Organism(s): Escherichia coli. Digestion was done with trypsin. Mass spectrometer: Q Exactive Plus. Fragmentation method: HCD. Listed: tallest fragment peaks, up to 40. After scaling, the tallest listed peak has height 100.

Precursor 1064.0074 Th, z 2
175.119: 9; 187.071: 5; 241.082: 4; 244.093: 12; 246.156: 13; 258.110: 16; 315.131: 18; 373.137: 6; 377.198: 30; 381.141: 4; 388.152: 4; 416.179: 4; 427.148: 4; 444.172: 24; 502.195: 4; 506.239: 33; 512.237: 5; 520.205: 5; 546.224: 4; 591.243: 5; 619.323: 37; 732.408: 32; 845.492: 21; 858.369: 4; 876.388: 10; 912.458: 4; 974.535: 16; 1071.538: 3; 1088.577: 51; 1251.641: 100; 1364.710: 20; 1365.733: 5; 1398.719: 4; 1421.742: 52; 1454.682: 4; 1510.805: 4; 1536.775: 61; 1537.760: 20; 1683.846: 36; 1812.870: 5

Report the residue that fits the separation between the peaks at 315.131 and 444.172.
Measured gap 129.041 versus residue mass 129.043: a match to glutamate (E).

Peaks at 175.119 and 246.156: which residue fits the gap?
The spacing comes out at 71.037. That corresponds to alanine (A), residue mass 71.037.

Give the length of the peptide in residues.
18 residues long.

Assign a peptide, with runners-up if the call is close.
1. ADQEFDGLYNELLLEMAR (confidence 0.99)

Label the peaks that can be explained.
175.119 -> y1; 187.071 -> b2; 244.093 -> DQ internal; 246.156 -> y2; 258.110 -> QE internal; 315.131 -> b3; 373.137 -> DQE internal; 377.198 -> y3; 416.179 -> a4; 427.148 -> b4-17; 444.172 -> b4; 506.239 -> y4; 520.205 -> DQEF internal; 591.243 -> b5; 619.323 -> y5; 732.408 -> y6; 845.492 -> y7; 858.369 -> b8-18; 974.535 -> y8; 1088.577 -> y9; 1251.641 -> y10; 1421.742 -> y12; 1536.775 -> y13; 1683.846 -> y14; 1812.870 -> y15

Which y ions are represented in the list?
y1, y2, y3, y4, y5, y6, y7, y8, y9, y10, y12, y13, y14 and y15.

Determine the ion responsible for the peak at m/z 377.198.
Identity of m/z 377.198: y3 - the last 3 residues (MAR), charge 1+.

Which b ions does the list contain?
b2, b3, b4 and b5.

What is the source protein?
Polyphosphate kinase (ppk, P0A7B2), residues 87 to 104.